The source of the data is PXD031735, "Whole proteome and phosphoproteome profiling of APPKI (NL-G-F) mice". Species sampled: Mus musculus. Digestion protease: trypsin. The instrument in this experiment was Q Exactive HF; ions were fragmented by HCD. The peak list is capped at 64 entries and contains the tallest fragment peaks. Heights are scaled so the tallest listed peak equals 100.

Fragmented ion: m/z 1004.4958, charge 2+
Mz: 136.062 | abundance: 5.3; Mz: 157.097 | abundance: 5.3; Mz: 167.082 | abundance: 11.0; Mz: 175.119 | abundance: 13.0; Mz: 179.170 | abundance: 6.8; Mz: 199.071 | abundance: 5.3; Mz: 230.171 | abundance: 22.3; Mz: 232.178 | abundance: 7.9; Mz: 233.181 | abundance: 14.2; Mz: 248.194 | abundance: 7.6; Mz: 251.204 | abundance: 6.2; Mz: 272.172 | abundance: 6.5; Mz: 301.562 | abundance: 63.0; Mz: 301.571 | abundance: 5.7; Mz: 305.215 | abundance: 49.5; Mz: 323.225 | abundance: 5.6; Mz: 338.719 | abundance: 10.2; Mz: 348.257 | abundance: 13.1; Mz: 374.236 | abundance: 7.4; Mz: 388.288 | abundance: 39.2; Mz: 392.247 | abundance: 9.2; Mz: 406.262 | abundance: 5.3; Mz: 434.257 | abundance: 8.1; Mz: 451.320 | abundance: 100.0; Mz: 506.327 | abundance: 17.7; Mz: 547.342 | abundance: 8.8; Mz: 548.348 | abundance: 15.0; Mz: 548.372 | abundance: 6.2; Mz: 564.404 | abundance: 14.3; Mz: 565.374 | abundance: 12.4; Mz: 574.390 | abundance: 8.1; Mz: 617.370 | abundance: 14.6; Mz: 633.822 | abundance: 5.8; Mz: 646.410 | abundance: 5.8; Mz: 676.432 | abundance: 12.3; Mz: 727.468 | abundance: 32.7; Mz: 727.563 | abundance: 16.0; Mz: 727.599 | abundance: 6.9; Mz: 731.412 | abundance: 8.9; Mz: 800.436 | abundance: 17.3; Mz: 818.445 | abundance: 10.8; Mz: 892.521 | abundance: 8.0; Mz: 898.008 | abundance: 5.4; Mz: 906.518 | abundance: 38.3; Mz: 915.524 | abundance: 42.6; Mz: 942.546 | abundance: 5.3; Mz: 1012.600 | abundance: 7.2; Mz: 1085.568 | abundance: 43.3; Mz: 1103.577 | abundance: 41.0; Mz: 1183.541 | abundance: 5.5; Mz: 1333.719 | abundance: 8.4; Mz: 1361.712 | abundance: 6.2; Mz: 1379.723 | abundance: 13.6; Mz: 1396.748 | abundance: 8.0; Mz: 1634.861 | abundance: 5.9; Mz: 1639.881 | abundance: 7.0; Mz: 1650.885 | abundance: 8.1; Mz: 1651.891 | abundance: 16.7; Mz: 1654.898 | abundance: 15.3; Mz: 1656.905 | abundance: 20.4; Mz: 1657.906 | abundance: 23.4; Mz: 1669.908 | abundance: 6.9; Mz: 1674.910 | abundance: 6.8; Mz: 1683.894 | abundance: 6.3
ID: [+304.2071]-SRS[+79.9663]NS[+79.9663]GLDYIK[+304.2071] (80%); [+304.2071]-SRS[+79.9663]NSGLDY[+79.9663]IK[+304.2071] (15%)
Source protein: Histamine H1 receptor (Hrh1, P70174); Residues: 379-389; Protein's organism: Mus musculus
Assignments, assuming the first:
| m/z | ion |
|---|---|
| 305.215 | tag ion |
| 392.247 | b1 |
| 451.320 | y1 |
| 548.348 | b2 |
| 564.404 | y2 |
| 617.370 | b3-H3PO4 |
| 727.468 | y3 |
| 731.412 | b4-H3PO4 |
| 1012.600 | y6 |
| 1183.541 | b8-H3PO4 |